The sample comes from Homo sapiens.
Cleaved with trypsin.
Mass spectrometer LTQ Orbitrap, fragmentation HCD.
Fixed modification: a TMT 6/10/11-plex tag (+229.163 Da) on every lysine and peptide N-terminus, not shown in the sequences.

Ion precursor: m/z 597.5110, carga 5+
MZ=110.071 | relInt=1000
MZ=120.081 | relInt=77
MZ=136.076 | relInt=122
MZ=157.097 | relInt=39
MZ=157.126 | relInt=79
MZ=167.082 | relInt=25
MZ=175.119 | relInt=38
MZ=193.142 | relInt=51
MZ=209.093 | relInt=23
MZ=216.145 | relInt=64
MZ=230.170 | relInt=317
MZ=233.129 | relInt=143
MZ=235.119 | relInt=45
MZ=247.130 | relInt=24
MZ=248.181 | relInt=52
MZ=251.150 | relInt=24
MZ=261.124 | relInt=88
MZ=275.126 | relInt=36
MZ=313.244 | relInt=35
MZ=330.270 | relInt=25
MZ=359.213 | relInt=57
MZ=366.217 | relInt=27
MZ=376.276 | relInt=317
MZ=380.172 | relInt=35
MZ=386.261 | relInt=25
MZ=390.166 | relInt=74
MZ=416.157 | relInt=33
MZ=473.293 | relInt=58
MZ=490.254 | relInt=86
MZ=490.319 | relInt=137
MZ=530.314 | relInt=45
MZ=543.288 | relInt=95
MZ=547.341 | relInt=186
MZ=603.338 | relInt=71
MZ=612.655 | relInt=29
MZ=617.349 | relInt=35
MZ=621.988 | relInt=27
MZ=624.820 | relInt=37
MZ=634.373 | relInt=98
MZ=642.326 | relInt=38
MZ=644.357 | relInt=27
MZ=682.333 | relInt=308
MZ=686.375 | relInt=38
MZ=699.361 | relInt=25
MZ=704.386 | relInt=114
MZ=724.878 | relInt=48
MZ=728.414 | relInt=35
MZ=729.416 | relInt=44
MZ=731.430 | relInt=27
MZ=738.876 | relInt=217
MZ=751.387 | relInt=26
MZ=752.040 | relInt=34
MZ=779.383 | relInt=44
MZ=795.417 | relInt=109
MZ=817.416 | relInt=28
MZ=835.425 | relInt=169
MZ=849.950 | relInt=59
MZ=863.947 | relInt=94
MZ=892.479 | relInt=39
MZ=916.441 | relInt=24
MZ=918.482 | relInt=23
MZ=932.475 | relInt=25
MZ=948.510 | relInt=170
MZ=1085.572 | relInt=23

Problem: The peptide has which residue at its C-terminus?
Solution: Lysine, i.e. K.

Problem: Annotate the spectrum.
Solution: 376.28 = y1 +K | 490.32 = y2 +N | 547.34 = y3 +G | 634.37 = y4 +S | 731.43 = y5 +P | 366.22 = y5^2 | 359.21 = b1 +E | 490.25 = b2 +M | 603.34 = b3 +I | 704.39 = b4 +T | 835.43 = b5 +M | 948.51 = b6 +L | 1085.57 = b7 +H | 543.29 = b7^2 | 624.82 = b8^2 +Y | 682.33 = b9^2 +D | 738.88 = b10^2 +L | 795.42 = b11^2 +L | 863.95 = b12^2 +H | 932.48 = b13^2 +H | 621.99 = b13^3 | 473.29 = y2-17 | 530.31 = y3-17 | 617.35 = y4-17 | 686.38 = b4-18 | 817.42 = b5-18 | 233.13 = int(PY-28) | 235.12 = int(HP) | 247.13 = int(HH-28) | 251.15 = int(LH) | 261.12 = int(PY) | 275.13 = int(HH) | 390.17 = int(PYE) | 416.16 = int(HYD) | 110.07 = Imm-H | 136.08 = Imm-Y | 230.17 = whole tag

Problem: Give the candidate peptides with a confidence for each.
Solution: EMITMLHYDLLHHPYEPSGNK (confident)

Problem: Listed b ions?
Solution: b1, b2, b3, b4, b5, b6, b7, b8, b9, b10, b11, b12 and b13.

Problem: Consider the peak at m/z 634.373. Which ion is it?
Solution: Ion: y4. m/z: 634.373. Corresponds to the last 4 residues (SGNK), charge 1+.

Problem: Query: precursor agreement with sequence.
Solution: Theory gives m/z 597.5100; the error is then +1.6 ppm.

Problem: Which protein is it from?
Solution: Cell division cycle 5-like protein (CDC5L, Q99459), residues 578 to 598.